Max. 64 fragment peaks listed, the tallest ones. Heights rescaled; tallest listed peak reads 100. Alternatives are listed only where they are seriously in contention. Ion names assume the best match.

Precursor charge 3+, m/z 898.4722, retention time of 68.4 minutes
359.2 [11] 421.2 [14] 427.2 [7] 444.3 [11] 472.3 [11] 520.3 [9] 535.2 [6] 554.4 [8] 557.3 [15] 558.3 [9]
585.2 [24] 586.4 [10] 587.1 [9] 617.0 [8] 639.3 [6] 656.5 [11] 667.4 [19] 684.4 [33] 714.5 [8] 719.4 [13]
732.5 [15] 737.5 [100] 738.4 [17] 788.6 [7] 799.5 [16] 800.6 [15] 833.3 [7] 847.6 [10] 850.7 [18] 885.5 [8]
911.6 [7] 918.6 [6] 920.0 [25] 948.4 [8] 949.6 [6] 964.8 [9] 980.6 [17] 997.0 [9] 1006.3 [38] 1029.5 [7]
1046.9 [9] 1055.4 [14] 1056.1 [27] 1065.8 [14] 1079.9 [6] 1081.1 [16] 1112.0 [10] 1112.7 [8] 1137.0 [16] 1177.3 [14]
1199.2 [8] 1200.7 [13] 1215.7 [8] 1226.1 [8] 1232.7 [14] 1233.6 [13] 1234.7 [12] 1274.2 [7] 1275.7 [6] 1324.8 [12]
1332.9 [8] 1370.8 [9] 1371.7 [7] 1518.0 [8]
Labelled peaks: 737.5 = y6 | 850.7 = y7 | 964.8 = y8 | 1065.8 = y9 | 1324.8 = y12 | 833.3 = y16²⁺ | 920.0 = y18²⁺ | 1055.4 = y21²⁺ | 1112.0 = y22²⁺ | 359.2 = b3 | 472.3 = b4 | 684.4 = b6 | 1029.5 = b10 | 719.4 = y6-H2O | 667.4 = b6-NH3 | 738.4 = y6 iso1
Leading candidate: FPNLLVNGSSGIAVGMATNIPTHNLR
ID confidence: good
Elemental formula: C118H193N35O35S | Calculated monoisotopic mass: 2692.4119 Da | Matched intensity: 37% | Neutral mass: 2692.395 Da | Residues whose order the peaks leave open: F1-N3, N7-G8, G11-V14, G15-A17, P21-R26

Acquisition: The sample analysed here came from Cutibacterium granulosum DSM 20700. Digestion protease: trypsin. The mass spectrometer used was Orbitrap Fusion Lumos, with CID as the fragmentation method. Low-resolution MS/MS; allow 0.5 m/z on fragment masses.